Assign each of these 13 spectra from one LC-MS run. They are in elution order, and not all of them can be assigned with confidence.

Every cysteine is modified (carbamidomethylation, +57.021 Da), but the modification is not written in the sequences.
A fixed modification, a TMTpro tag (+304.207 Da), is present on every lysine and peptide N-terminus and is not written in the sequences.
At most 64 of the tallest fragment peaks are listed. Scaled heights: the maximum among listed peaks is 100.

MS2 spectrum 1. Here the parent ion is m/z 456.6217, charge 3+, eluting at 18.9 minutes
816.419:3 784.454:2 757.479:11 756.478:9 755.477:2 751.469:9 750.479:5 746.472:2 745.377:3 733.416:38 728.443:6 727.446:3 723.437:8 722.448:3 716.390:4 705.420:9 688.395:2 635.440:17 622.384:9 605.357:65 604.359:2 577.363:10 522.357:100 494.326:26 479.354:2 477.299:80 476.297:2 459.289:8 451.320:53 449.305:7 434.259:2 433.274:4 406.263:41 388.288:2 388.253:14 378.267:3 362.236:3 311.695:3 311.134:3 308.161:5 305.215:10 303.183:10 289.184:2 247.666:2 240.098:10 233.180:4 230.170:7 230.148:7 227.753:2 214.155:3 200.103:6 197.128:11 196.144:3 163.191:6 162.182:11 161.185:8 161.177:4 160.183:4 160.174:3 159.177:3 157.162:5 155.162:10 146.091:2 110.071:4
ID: TAQQIAK (99%)
Peak labels: 200.103 [int AQ]; 305.215 [cleaved tag]; 378.267 [a1]; 406.263 [b1]; 449.305 [a2]; 451.320 [y1]; 459.289 [b2-H2O]; 477.299 [b2]; 522.357 [y2]; 577.363 [a3]; 605.357 [b3]; 635.440 [y3]; 705.420 [a4]; 716.390 [b4-NH3]; 733.416 [b4]; 746.472 [y4-NH3]

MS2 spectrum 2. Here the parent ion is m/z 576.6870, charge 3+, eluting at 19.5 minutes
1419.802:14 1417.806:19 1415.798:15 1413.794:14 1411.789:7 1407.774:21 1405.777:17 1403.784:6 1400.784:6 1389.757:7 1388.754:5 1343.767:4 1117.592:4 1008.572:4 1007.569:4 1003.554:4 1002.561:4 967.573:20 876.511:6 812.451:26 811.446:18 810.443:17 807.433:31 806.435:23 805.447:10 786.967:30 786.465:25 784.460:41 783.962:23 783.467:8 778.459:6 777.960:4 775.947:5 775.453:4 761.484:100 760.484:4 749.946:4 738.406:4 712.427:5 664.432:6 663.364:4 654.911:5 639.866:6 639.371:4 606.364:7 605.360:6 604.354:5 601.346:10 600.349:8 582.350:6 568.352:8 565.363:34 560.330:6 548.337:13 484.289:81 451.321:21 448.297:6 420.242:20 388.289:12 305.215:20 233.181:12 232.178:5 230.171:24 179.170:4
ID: DKDPVNK (99%)
Peak labels: 305.215 [cleaved tag]; 420.242 [b1]; 451.321 [y1]; 484.289 [b3++]; 548.337 [y2-NH3]; 565.363 [y2]; 582.350 [b5++]; 639.371 [b6++]; 654.911 [y6++]; 664.432 [y3]; 761.484 [y4]; 876.511 [y5]; 967.573 [b3]

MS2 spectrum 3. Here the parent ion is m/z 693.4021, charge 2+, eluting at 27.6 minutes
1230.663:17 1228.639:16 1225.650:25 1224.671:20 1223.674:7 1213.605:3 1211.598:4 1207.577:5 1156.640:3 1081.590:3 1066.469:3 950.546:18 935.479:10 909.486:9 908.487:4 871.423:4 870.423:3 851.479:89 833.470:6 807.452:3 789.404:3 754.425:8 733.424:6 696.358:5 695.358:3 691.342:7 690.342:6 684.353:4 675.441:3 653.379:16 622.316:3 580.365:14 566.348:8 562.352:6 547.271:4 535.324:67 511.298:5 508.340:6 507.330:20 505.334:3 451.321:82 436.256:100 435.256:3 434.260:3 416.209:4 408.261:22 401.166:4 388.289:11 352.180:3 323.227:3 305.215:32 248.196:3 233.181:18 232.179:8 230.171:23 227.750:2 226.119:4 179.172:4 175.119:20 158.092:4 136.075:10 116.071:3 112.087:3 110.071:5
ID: MVPTSDK (99%)
Peak labels: 305.215 [cleaved tag]; 401.166 [int PTSD]; 408.261 [a1]; 436.256 [b1]; 451.321 [y1]; 507.330 [a2]; 535.324 [b2]; 566.348 [y2]; 653.379 [y3]; 733.424 [b4]; 754.425 [y4]; 833.470 [y5-H2O]; 851.479 [y5]; 935.479 [b6]; 950.546 [y6]

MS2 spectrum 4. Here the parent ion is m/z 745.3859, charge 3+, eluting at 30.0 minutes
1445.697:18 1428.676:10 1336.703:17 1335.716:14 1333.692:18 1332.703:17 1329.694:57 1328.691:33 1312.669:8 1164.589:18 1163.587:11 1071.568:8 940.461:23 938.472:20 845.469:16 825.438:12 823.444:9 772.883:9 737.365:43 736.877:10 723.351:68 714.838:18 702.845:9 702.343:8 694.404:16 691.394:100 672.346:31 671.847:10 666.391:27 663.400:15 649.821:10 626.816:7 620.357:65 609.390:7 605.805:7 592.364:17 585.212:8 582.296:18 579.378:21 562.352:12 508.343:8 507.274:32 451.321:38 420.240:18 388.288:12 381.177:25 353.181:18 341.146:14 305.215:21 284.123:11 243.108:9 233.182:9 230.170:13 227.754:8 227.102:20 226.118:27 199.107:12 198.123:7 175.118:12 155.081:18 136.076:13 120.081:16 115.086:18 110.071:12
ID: DSLAPGPEPQDEDQK (99%)
Peak labels: 226.118 [int APG]; 284.123 [int GPE]; 305.215 [cleaved tag]; 341.146 [int PQD]; 381.177 [int PGPE]; 420.240 [b1]; 451.321 [y1]; 507.274 [b2]; 562.352 [y2-NH3]; 579.378 [y2]; 582.296 [y7++]; 585.212 [int PQDED]; 592.364 [a3]; 620.357 [b3]; 663.400 [a4]; 691.394 [b4]; 694.404 [y3]; 823.444 [y4]; 845.469 [b6]; 938.472 [y5]; 1071.568 [b8]; 1163.587 [y7]

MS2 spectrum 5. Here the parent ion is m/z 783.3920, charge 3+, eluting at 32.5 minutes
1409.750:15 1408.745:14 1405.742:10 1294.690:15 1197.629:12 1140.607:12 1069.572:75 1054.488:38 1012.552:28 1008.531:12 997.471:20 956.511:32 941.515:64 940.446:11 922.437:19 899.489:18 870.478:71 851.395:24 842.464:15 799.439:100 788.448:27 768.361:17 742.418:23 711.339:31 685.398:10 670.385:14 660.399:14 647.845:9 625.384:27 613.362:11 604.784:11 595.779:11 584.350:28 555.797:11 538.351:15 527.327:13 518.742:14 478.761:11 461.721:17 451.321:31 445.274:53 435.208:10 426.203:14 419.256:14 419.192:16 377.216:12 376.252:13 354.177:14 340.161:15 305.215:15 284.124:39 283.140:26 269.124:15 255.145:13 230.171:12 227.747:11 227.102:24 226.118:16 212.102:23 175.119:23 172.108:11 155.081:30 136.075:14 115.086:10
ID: QGGPPAADAAGPDDM(ox)EPK (85%)
Peak labels: 305.215 [cleaved tag]; 451.321 [y1]; 461.721 [y5-NH3++]; 518.742 [y6-H2O++]; 595.779 [y8-H2O++]; 604.784 [y8++]; 660.399 [y3-NH3]; 922.437 [y5-NH3]; 1054.488 [y6]; 1069.572 [b9]; 1140.607 [b10]; 1197.629 [b11]; 1294.690 [b12]

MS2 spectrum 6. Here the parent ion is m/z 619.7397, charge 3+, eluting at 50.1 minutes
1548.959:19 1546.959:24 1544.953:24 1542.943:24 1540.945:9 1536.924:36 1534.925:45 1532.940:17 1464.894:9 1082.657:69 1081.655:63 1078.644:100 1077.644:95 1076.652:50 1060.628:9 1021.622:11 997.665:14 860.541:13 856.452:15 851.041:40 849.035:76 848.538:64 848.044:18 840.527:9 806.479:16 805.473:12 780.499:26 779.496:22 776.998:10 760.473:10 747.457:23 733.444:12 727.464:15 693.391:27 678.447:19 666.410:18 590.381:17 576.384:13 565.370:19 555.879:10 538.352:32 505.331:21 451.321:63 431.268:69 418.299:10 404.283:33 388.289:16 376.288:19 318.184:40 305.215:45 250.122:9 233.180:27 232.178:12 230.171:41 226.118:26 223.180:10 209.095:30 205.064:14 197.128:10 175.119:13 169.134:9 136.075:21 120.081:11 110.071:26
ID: KLSLELGGK (55%)
Peak labels: 305.215 [cleaved tag]; 451.321 [y1]; 565.370 [y3]; 590.381 [b5++]; 678.447 [y4]

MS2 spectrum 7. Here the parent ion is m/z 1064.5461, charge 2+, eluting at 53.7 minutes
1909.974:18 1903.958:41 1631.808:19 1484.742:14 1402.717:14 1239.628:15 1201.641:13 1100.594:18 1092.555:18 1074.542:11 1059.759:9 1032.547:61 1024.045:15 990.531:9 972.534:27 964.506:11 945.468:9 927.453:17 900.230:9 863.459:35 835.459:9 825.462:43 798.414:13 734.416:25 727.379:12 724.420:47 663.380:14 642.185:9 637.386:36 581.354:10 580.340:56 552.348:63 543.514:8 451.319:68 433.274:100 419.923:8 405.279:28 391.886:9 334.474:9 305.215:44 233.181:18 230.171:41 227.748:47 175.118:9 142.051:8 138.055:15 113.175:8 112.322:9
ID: QFM(ox)AETQFTSGEK (99%)
Peak labels: 305.215 [cleaved tag]; 405.279 [a1]; 433.274 [b1]; 451.319 [y1]; 552.348 [a2]; 580.340 [b2]; 637.386 [y3]; 663.380 [b3-CH4SO]; 724.420 [y4]; 727.379 [b3]; 734.416 [b4-CH4SO]; 798.414 [b4]; 825.462 [y5]; 863.459 [b5-CH4SO]; 927.453 [b5]; 964.506 [b6-CH4SO]; 972.534 [y6]; 1032.547 [p-CH4SO++]; 1100.594 [y7]; 1201.641 [y8]; 1239.628 [b8-CH4SO]; 1484.742 [b11-CH4SO]

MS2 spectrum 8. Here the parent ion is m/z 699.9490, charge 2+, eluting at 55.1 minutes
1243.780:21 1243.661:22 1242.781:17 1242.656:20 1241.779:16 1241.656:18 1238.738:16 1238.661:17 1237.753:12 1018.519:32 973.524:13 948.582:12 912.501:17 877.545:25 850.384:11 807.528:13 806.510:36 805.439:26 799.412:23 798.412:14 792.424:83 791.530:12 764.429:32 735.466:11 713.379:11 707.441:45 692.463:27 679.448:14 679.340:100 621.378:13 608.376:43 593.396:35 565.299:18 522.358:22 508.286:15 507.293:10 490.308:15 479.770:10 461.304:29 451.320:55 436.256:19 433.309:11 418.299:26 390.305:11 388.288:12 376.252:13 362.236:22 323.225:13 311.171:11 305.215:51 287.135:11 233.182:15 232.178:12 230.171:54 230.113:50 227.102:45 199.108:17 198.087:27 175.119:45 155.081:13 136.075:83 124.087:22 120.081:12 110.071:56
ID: GVFVVAAK (99%)
Peak labels: 120.081 [immonium F]; 305.215 [cleaved tag]; 362.236 [b1]; 433.309 [a2]; 451.320 [y1]; 461.304 [b2]; 522.358 [y2]; 593.396 [y3]; 608.376 [b3]; 679.448 [a4]; 692.463 [y4]; 707.441 [b4]; 791.530 [y5]; 806.510 [b5]; 877.545 [b6]; 948.582 [b7]

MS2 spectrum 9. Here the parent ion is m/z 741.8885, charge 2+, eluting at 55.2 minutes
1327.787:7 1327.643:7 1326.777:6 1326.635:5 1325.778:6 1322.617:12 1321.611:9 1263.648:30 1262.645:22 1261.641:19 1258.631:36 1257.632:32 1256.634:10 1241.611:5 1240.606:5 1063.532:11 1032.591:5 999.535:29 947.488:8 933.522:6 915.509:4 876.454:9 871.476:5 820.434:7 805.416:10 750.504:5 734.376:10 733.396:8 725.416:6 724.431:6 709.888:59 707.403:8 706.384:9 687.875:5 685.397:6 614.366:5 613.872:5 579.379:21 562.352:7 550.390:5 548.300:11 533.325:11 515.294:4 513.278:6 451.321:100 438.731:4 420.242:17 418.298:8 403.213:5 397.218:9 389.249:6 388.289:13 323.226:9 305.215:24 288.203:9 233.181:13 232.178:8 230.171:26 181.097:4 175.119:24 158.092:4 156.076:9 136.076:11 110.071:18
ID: DQWAAAM(ox)TLR (99%)
Peak labels: 158.092 [y1-NH3]; 175.119 [y1]; 288.203 [y2]; 305.215 [cleaved tag]; 389.249 [y3]; 420.242 [b1]; 548.300 [b2]; 614.366 [y6-CH4SO]; 685.397 [y7-CH4SO]; 706.384 [a3]; 709.888 [p-CH4SO++]; 734.376 [b3]; 805.416 [b4]; 871.476 [y8-CH4SO]; 876.454 [b5]; 947.488 [b6]; 999.535 [y9-CH4SO]; 1063.532 [y9]
Probably co-isolated: LDAESLVK [z=2] - 451.321 [y1]; 533.325 [b2]; 550.390 [y2]; 750.504 [y4]; 820.434 [b5]; 933.522 [b6]; 1032.591 [b7]

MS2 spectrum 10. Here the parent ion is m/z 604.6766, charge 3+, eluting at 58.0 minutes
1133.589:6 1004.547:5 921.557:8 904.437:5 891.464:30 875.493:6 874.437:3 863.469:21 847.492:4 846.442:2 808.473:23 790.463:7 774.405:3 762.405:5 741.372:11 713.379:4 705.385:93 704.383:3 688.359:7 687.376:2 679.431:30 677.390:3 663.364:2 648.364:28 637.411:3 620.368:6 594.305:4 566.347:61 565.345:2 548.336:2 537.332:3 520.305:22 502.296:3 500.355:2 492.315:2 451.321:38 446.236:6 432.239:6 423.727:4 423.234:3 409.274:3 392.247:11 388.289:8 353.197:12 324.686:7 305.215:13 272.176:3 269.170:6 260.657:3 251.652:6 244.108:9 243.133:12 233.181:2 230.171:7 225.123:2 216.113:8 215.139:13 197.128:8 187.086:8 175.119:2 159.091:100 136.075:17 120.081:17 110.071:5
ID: SQQGWLEIDK (99%)
Peak labels: 159.091 [immonium W]; 215.139 [int LE-CO]; 216.113 [int GW-CO]; 225.123 [int LE-H2O]; 243.133 [int LE]; 244.108 [int GW]; 305.215 [cleaved tag]; 392.247 [b1]; 451.321 [y1]; 492.315 [a2]; 502.296 [b2-H2O]; 520.305 [b2]; 548.336 [y2-H2O]; 566.347 [y2]; 620.368 [a3]; 648.364 [b3]; 677.390 [a4]; 679.431 [y3]; 687.376 [b4-H2O]; 688.359 [b4-NH3]; 705.385 [b4]; 790.463 [y4-H2O]; 808.473 [y4]; 863.469 [a5]; 874.437 [b5-NH3]; 891.464 [b5]; 921.557 [y5]; 1004.547 [b6]; 1133.589 [b7]

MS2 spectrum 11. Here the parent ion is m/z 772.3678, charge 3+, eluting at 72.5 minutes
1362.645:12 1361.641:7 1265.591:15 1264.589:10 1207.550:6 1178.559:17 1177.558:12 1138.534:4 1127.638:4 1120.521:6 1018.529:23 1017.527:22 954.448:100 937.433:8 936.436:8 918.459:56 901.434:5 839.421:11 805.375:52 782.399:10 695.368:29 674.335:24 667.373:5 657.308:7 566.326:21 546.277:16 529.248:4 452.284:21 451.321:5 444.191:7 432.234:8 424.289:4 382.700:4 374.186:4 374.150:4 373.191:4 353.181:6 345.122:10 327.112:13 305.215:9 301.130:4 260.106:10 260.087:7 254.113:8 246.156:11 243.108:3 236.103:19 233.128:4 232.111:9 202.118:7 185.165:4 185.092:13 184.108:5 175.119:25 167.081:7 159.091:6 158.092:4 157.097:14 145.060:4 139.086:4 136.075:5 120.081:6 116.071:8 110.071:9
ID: FNESGDPSCVIMQNWAR (99%)
Peak labels: 120.081 [immonium F]; 145.060 [int SG]; 157.097 [int PS-CO]; 158.092 [y1-NH3]; 159.091 [immonium W]; 167.081 [int PS-H2O]; 175.119 [y1]; 185.092 [int PS]; 232.111 [int CV-CO]; 243.108 [int QN]; 246.156 [y2]; 260.087 [int SGD]; 260.106 [int CV]; 301.130 [int NW]; 305.215 [cleaved tag]; 327.112 [int PSC-H2O]; 345.122 [int PSC]; 373.191 [int CVI]; 374.150 [int MQN]; 424.289 [a1]; 432.234 [y3]; 444.191 [int PSCV]; 452.284 [b1]; 529.248 [y4-NH3]; 546.277 [y4]; 566.326 [b2]; 657.308 [y5-NH3]; 667.373 [a3]; 674.335 [y5]; 695.368 [b3]; 782.399 [b4]; 805.375 [y6]; 839.421 [b5]; 901.434 [y7-NH3]; 918.459 [y7]; 936.436 [b6-H2O]; 937.433 [b6-H2O isotope]; 954.448 [b6]; 1017.527 [y8]; 1018.529 [y8 isotope]; 1120.521 [b8-H2O]; 1138.534 [b8]; 1177.558 [y9]; 1178.559 [y9 isotope]; 1264.589 [y10]; 1361.641 [y11]

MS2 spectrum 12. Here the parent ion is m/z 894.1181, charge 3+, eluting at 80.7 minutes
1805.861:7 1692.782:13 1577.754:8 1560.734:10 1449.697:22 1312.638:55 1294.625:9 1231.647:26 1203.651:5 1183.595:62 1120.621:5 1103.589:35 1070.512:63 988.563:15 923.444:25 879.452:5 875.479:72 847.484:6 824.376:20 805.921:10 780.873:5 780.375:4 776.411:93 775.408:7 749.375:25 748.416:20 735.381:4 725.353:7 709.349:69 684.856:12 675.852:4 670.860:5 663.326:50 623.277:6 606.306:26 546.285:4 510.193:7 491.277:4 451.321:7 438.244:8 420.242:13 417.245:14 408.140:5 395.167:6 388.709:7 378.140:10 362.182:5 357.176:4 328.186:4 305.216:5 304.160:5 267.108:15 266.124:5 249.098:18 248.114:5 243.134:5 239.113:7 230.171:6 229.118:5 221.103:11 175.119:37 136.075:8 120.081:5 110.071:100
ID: DADGLVIDQHEIFVDYELER (99%)
Peak labels: 110.071 [immonium H]; 120.081 [immonium F]; 136.075 [immonium Y]; 175.119 [y1]; 229.118 [int ID]; 239.113 [int HE-CO]; 243.134 [int EI]; 249.098 [int HE-H2O]; 266.124 [int QH]; 267.108 [int HE]; 304.160 [y2]; 305.216 [cleaved tag]; 328.186 [int VID]; 357.176 [int IDQ]; 395.167 [int QHE]; 408.140 [int DYE]; 417.245 [y3]; 420.242 [b1]; 491.277 [b2]; 510.193 [int DQHE]; 546.285 [y4]; 606.306 [b3]; 663.326 [b4]; 675.852 [b10-H2O++]; 684.856 [b10++]; 709.349 [y5]; 725.353 [y11++]; 748.416 [a5]; 749.375 [b11++]; 776.411 [b5]; 780.375 [y12-H2O++]; 780.873 [y12-NH3++]; 805.921 [b12++]; 824.376 [y6]; 847.484 [a6]; 875.479 [b6]; 879.452 [b13++]; 923.444 [y7]; 988.563 [b7]; 1070.512 [y8]; 1103.589 [b8]; 1183.595 [y9]; 1203.651 [a9]; 1231.647 [b9]; 1294.625 [y10-H2O]; 1312.638 [y10]; 1449.697 [y11]; 1560.734 [y12-NH3]; 1577.754 [y12]; 1692.782 [y13]; 1805.861 [y14]

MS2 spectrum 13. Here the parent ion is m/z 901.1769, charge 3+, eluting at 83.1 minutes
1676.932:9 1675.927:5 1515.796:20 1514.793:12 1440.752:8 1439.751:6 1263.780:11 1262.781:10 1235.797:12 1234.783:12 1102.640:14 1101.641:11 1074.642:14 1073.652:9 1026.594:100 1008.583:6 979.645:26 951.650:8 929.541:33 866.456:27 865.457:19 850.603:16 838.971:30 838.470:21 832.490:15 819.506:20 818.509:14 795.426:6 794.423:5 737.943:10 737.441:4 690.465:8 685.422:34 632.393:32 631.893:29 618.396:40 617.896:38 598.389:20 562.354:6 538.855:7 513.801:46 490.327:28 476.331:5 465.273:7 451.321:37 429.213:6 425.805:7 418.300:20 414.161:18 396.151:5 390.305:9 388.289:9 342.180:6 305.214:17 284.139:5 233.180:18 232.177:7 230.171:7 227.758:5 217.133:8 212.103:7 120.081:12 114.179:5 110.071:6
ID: LKEPWPNSDPPFSFK (99%)
Peak labels: 120.081 [immonium F]; 212.103 [int PN]; 284.139 [int PW]; 305.214 [cleaved tag]; 342.180 [int PPF]; 390.305 [a1]; 414.161 [int PNSD]; 418.300 [b1]; 425.805 [b2++]; 429.213 [int PPFS]; 451.321 [y1]; 465.273 [y5++]; 490.327 [b3++]; 513.801 [y6++]; 538.855 [b4++]; 562.354 [int KE]; 598.389 [y2]; 631.893 [b5++]; 632.393 [b5++ isotope]; 685.422 [y3]; 737.441 [b7++]; 832.490 [y4]; 838.470 [b9++]; 838.971 [b9++ isotope]; 850.603 [b2]; 929.541 [y5]; 951.650 [a3]; 979.645 [b3]; 1008.583 [y6-H2O]; 1026.594 [y6]; 1234.783 [a5]; 1235.797 [a5 isotope]; 1262.781 [b5]; 1263.780 [b5 isotope]; 1439.751 [y10]; 1440.752 [y10 isotope]; 1675.927 [b9]; 1676.932 [b9 isotope]

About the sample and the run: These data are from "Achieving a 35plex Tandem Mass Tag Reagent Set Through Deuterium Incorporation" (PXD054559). Organism of origin: Homo sapiens. Sample details: material: cells. Protease for the digest: trypsin. Fragmentation type: HCD.